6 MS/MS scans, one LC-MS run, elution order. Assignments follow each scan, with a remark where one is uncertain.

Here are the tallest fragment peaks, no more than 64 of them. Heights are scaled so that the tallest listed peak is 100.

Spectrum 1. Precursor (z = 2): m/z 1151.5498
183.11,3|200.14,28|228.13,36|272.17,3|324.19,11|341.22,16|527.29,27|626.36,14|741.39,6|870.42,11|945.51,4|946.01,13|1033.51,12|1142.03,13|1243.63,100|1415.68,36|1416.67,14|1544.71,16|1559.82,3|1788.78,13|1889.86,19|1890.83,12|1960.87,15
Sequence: QVIATDEEGDPLYEDVGPTPR selected as M+1
Confidence: 99%
Calculated mass: 2300.0808 Da
Matched intensity: 88%
Stretches of unproven order: Q1-V2, D6-E7, G9-D10, P11-L12, G17-T19, P20-R21
Fragment annotation: y2 = 272.17; y5 = 527.29; y6 = 626.36; y7 = 741.39; y8 = 870.42; y9 = 1033.51; y11 = 1243.63; y13 = 1415.68; y14 = 1544.71; y16 = 1788.78; y17 = 1889.86; y18 = 1960.87; b2 = 228.13; b3 = 341.22; b3-NH3 = 324.19; a2 = 200.14; precursor-H2O 2+ = 1142.03

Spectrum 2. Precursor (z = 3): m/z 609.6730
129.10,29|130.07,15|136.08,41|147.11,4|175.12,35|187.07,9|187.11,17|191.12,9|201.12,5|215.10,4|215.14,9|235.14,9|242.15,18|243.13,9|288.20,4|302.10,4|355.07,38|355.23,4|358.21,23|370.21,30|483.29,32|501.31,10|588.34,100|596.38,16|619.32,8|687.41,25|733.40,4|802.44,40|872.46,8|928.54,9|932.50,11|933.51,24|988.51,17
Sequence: LQQIILEGEDVSNVIR selected as M+1
Confidence: 99%
Calculated mass: 1824.9945 Da
Matched intensity: 62%
Stretches of unproven order: L1-Q2, L6-E7, G8-E9, N13-V14
Fragment annotation: y1 = 175.12; y2 = 288.20; y4 = 501.31; y5 = 588.34; y6 = 687.41; y7 = 802.44; y9 = 988.51; b2 = 242.15; b3 = 370.21; b4 = 483.29; b5 = 596.38; EG internal = 187.07; VS internal = 187.11; DV internal = 215.10; LE-CO internal = 215.14; LE internal = 243.13; GED internal = 302.10; QII internal = 355.23

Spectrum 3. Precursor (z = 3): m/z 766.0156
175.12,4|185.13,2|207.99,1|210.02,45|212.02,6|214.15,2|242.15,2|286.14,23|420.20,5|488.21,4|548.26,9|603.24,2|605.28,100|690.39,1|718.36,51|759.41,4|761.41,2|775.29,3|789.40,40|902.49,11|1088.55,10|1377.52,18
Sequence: GDIMADGPSTDM(ox)GELALGQNMR selected as M+1
Confidence: 90%
Calculated mass: 2293.9977 Da
Matched intensity: 76%
Stretches of unproven order: G1-I3, M4-A5, G7-M12, G13-E14, N20-M21
Fragment annotation: y1 = 175.12; y3 = 420.20; y4 = 548.26; y5 = 605.28; y6 = 718.36; y7 = 789.40; y8 = 902.49; y10 = 1088.55; b3 = 286.14; b5 = 488.21; b6 = 603.24; LA internal = 185.13; ALG internal = 242.15

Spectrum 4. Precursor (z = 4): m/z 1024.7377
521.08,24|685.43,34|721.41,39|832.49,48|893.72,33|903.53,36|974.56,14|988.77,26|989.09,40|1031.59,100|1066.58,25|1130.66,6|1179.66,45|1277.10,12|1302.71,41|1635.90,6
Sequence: HSDTDMSSAQELAKFEAEKDNASADIGDVGAAFGPIAVTK selected as M+2
Confidence: 25%
Other contenders: HSDTDMSSAQEIAKFEAEKDNASADIGDVGAAFGPIAVTK selected as M+2 (25%)
Leucine and isoleucine cannot be told apart here.
Fragment annotation (best match): y7 = 685.43; y8 = 832.49; y9 = 903.53; y10 = 974.56; y11 = 1031.59; y12 = 1130.66; y14 = 1302.71; b25 3+ = 893.72; b28 3+ = 988.77

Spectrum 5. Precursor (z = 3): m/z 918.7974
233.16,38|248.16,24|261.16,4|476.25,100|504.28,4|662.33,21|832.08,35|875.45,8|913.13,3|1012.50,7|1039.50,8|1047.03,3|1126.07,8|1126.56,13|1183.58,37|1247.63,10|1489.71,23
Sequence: FLKN(deam)GSYLDLLSSTTTHNVWPMTK
Confidence: 80%
Fragment annotation: y2 = 248.16; y4 = 476.25; y5 = 662.33; y7 = 875.45; y8 = 1012.50; y13 = 1489.71; y20 2+ = 1126.07; y21 2+ = 1183.58; y22 2+ = 1247.63; y22 3+ = 832.08; b2 = 261.16; b4 = 504.28; b9 = 1039.50; b19 2+ = 1047.03; a2 = 233.16; precursor-NH3 3+ = 913.13

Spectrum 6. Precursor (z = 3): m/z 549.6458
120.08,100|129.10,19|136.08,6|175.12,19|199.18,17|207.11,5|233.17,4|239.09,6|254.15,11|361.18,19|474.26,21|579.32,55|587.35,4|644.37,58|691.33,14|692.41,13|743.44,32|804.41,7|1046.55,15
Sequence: FTEAEIIVVGLIGER selected as M+1
Confidence: 99%
Calculated mass: 1644.9087 Da
Matched intensity: 64%
Stretches of unproven order: F1-I6, G13-E14
Fragment annotation: y1 = 175.12; y3 = 361.18; y4 = 474.26; y5 = 587.35; y6 = 644.37; y7 = 743.44; b6 = 691.33; b7 = 804.41; immonium F = 120.08

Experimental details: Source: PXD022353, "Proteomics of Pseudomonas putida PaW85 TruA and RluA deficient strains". Species: Pseudomonas putida KT2440. Experimental condition: strain: PaW85 (KT2440 isogenic); material: whole cells; genotype: rluA deletion; medium: M9 glucose + casamino acids; time: mid-log phase. Protease for the digest: trypsin. The measurements were made on LTQ Orbitrap XL.